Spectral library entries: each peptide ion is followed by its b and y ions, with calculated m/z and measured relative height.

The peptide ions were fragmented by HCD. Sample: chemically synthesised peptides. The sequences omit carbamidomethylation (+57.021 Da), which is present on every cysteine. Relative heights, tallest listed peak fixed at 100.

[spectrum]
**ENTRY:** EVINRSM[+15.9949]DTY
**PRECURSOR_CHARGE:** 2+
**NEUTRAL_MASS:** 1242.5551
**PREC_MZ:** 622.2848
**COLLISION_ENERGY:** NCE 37
m/z	Relative	assignment
182.081	100	y_1
229.118	73	b_2
283.129	32	y_2
342.202	5	b_3
612.346	14	b_5
699.378	10	b_6
846.414	8	b_7
902.367	39	y_7
961.441	25	b_8
1015.451	44	y_8
1062.488	4	b_9

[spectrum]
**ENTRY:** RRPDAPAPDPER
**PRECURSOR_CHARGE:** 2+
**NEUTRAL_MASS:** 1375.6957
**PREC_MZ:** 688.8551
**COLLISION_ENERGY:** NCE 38
m/z	Relative	assignment
175.119	28	y_1
313.210	4	b_2
401.214	100	y_3
410.262	2	b_3
488.752	13	b_9++
525.289	11	b_4
610.805	5	y_11++
852.421	18	y_8
861.469	2	b_8
976.496	20	b_9
1064.501	6	y_10
1202.591	4	b_11

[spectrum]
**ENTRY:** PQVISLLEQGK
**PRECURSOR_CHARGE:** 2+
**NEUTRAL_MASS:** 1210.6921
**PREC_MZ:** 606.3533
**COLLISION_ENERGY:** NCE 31
m/z	Relative	assignment
147.113	3	y_1
204.134	9	y_2
226.119	100	b_2
325.187	56	b_3
332.193	17	y_3
438.271	12	b_4
461.235	14	y_4
525.303	3	b_5
574.320	17	y_5
638.387	4	b_6
687.404	11	y_6
751.471	2	b_7
774.436	52	y_7
880.514	2	b_8
887.520	56	y_8
986.588	78	y_9
1114.647	12	y_10

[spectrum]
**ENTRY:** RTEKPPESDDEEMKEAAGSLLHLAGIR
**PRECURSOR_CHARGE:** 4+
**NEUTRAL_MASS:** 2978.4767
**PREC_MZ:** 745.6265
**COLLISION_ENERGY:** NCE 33
m/z	Relative	assignment
175.119	36	y_1
237.138	4	b_6+++
258.150	6	b_4++
306.677	10	b_5++
333.706	65	y_6++
345.224	23	y_3
355.203	11	b_6++
387.199	20	b_3
390.248	21	y_7++
416.262	67	y_4
419.725	19	b_7++
446.790	8	y_8++
463.241	10	b_8++
479.284	6	y_14+++
515.294	41	b_4
518.817	14	y_10++
520.754	15	b_9++
529.346	80	y_5
554.335	15	y_11++
578.267	27	b_10++
589.854	21	y_12++
601.268	10	b_15+++
608.993	8	y_17+++
612.346	8	b_5
624.948	15	b_16+++
642.789	20	b_11++
647.335	14	y_18+++
648.627	17	b_17+++
654.375	28	y_13++
666.405	100	y_6
696.644	10	b_19+++
707.310	46	b_12++
718.423	37	y_14++
772.830	25	b_13++
779.489	44	y_7
817.720	19	b_22+++
822.404	10	y_23+++
836.878	21	b_14++
838.442	18	b_7
848.464	16	y_16++
901.399	13	b_15++
936.918	11	b_16++
1036.626	22	y_10
1040.501	10	b_9
1101.005	19	b_20++
1107.663	14	y_11
1155.528	12	b_10
1157.547	29	b_21++
1178.700	12	y_12
1307.743	12	y_13

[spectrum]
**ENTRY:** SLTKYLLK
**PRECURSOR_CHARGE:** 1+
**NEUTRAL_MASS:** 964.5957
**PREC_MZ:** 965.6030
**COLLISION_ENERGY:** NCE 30
m/z	Relative	assignment
302.171	6	b_3
373.281	5	y_3
430.266	16	b_4
536.344	42	y_4
593.329	58	b_5
664.439	12	y_5
706.413	91	b_6
765.487	11	y_6
819.497	100	b_7

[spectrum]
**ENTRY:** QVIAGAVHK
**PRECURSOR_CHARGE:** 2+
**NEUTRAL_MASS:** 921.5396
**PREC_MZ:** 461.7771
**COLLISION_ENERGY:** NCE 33
m/z	Relative	assignment
147.113	85	y_1
228.134	28	b_2
284.172	63	y_2
341.218	13	b_3
348.214	9	y_7++
383.240	15	y_3
511.299	58	y_5
582.336	100	y_6
695.420	79	y_7

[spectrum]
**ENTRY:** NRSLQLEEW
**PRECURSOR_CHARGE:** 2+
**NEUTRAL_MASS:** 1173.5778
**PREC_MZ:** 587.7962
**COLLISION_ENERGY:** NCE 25
m/z	Relative	assignment
205.097	53	y_1
271.151	4	b_2
300.167	3	b_5++
334.140	16	y_2
356.709	4	b_6++
358.183	1	b_3
421.230	11	b_7++
463.182	4	y_3
471.267	9	b_4
485.751	7	b_8++
576.266	5	y_4
599.326	34	b_5
704.325	2	y_5
712.410	38	b_6
841.453	80	b_7
970.495	100	b_8

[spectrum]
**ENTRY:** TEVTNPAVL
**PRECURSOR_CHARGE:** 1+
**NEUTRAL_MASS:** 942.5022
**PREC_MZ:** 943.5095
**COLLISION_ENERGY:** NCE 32
m/z	Relative	assignment
231.098	70	b_2
231.170	25	y_2
302.207	4	y_3
330.166	40	b_3
399.260	100	y_4
431.214	18	b_4
513.303	4	y_5
545.257	16	b_5
642.309	8	b_6
713.346	17	b_7
812.415	12	b_8

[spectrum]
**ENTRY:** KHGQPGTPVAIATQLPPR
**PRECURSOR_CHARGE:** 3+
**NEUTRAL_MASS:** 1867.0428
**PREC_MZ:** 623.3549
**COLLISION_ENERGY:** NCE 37
m/z	Relative	assignment
175.119	40	y_1
266.161	9	b_2
272.172	14	y_2
353.685	11	b_7++
369.224	100	y_3
402.212	20	b_8++
451.241	18	b_4
451.746	25	b_9++
482.309	54	y_4
487.264	37	b_10++
543.806	17	b_11++
548.294	4	b_5
579.325	4	b_12++
605.315	4	b_6
610.367	32	y_5
706.363	37	b_7
711.415	70	y_6
782.452	89	y_7
895.536	39	y_8
902.484	18	b_9
966.573	51	y_9
973.521	43	b_10
1065.641	5	y_10
1086.605	9	b_11
1162.694	9	y_11

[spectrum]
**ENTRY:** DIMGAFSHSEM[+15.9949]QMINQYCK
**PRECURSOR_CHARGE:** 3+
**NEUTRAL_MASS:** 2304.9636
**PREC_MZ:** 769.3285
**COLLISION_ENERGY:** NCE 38
m/z	Relative	assignment
147.113	32	y_1
229.118	77	b_2
307.143	100	y_2
360.159	4	b_3
417.180	12	b_4
470.207	54	y_3
598.265	25	y_4
712.308	54	y_5
825.392	29	y_6
956.433	10	y_7
1222.487	4	b_11
1231.527	4	y_9

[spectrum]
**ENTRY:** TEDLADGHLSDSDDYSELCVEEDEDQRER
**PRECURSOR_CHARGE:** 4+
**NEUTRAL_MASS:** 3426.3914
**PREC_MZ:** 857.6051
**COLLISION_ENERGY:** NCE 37
m/z	Relative	assignment
175.119	41	y_1
231.098	98	b_2
294.664	63	y_4++
304.162	13	y_2
346.124	100	b_3
352.178	11	y_5++
416.699	38	y_6++
459.209	5	b_4
460.263	4	y_3
474.212	18	y_7++
530.246	3	b_5
538.734	19	y_8++
588.321	66	y_4
603.255	17	y_9++
652.789	27	y_10++
703.348	11	y_5
732.805	48	y_11++
789.347	62	y_12++
832.391	22	y_6
839.353	7	b_8
853.868	27	y_13++
897.384	58	y_14++
909.375	6	y_22+++
928.383	3	y_23+++
947.418	9	y_7
952.437	5	b_9
978.916	60	y_15++
990.404	4	y_25+++
1036.429	37	y_16++
1066.441	3	y_27+++
1076.460	7	y_8
1093.943	7	y_17++
1109.455	3	y_28+++
1137.459	41	y_18++
1154.496	3	b_11
1194.972	15	y_19++
1205.503	4	y_9
1238.488	62	y_20++
1295.030	34	y_21++
1356.555	3	b_13
1392.070	5	y_23++
1449.584	3	y_24++
1471.582	7	b_14

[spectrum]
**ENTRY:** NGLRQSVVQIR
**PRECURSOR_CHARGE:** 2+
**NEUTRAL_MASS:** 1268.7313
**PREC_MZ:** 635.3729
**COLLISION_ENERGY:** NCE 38
m/z	Relative	assignment
172.072	27	b_2
175.119	100	y_1
285.156	9	b_3
285.161	9	b_5++
288.203	14	y_2
328.677	6	b_6++
416.262	9	y_3
441.257	22	b_4
515.330	26	y_4
614.398	8	y_5
701.430	52	y_6
755.416	43	b_7
829.489	44	y_7
854.484	61	b_8

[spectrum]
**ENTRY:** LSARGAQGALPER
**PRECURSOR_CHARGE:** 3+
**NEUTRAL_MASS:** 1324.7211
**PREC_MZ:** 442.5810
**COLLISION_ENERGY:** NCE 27
m/z	Relative	assignment
175.119	9	y_1
201.111	9	y_3++
201.123	2	b_2
257.653	4	y_4++
278.664	1	b_6++
304.162	2	y_2
342.693	3	b_7++
371.204	5	b_8++
385.711	1	y_7++
401.214	74	y_3
406.722	5	b_9++
428.262	1	b_4
463.264	1	b_10++
514.298	21	y_4
527.791	1	y_10++
556.320	7	b_6
563.310	36	y_11++
585.336	8	y_5
606.826	100	y_12++
642.357	26	y_6
684.379	6	b_7
741.400	10	b_8
770.416	1	y_7
812.437	29	b_9
925.521	3	b_10